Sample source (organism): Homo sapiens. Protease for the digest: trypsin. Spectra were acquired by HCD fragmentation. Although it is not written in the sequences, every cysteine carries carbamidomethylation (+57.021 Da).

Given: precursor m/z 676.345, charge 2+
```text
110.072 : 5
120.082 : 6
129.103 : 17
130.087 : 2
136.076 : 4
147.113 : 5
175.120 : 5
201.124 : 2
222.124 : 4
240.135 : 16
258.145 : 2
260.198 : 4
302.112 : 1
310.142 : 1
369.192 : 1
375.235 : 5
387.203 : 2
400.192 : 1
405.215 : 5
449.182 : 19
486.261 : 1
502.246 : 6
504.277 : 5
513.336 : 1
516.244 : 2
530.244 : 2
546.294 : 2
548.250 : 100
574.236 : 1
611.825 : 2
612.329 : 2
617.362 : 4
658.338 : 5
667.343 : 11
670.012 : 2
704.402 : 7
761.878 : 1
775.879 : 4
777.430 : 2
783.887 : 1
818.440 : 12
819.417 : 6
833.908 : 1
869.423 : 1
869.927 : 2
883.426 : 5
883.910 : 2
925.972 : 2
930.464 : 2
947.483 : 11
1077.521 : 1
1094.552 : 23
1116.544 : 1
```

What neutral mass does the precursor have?
Computed: 1350.675 Da. Method: (m/z − 1.00728) × 2.

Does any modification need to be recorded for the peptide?
The answer is no.

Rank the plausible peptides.
EKFENSIESLR
P(correct): 0.90
Close rivals: none

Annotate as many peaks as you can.
1094.552 y9, 240.135 b2-H2O, 818.440 y7, 947.483 y8, 667.343 precursor-H2O(2+), 704.402 y6, 120.082 Imm-F, 504.277 y4, 175.120 y1, 375.235 y3, 405.215 b3, 617.362 y5, 612.329 y10(2+) M+1, 611.825 y10(2+), 516.244 b4-H2O, 258.145 b2, 930.464 y8-NH3, 387.203 b3-H2O, 1077.521 y9-NH3, 486.261 y4-H2O

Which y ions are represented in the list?
y1, y3, y4, y5, y6, y7, y8, y9 and y10.